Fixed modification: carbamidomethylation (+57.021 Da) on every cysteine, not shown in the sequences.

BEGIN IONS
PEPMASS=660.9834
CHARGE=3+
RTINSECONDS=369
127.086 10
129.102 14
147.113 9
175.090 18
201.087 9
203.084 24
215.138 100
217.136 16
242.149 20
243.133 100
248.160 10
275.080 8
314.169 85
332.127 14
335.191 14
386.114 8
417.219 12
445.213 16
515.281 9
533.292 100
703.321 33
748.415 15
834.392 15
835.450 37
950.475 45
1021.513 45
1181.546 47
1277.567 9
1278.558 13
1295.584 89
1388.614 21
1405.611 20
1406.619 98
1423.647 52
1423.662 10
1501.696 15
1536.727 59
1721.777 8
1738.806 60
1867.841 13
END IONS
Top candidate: LEAMIQNCADSSKPTSTK
Posterior probability: 99%
Competing matches: -
Mods: only the fixed ones
Elemental formula: C80H137N23O31S2
Theoretical neutral mass: 1979.9292 Da
Precursor mass error: -0.4 ppm
Cleavages seen: 15 of 17
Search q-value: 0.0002
Neutral mass: 1979.928 Da
Order not shown by the fragments: S12-K13, P14-T15
Annotated peaks: y1 at 147.113; y2 at 248.160; y3 at 335.191; y5 at 533.292; y7 at 748.415; y8 at 835.450; y9 at 950.475; y10 at 1021.513; y11 at 1181.546; y12 at 1295.584; y13 at 1423.647; y14 at 1536.727; y15^2 at 834.392; y16 at 1738.806; y17 at 1867.841; b2 at 243.133; b3 at 314.169; b4 at 445.213; y1-18 at 129.102; y5-18 at 515.281; y12-18 at 1277.567; y12-17 at 1278.558; y13-17 at 1406.619; y13-18^2 at 703.321; y16-17 at 1721.777; a2 at 215.138; a4 at 417.219; int AM-28 at 175.090; int EA at 201.087; int AM at 203.084; int IQ at 242.149; int NC at 275.080; int EAM at 332.127

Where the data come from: Digestion protease: trypsin. Run on Orbitrap Fusion Lumos.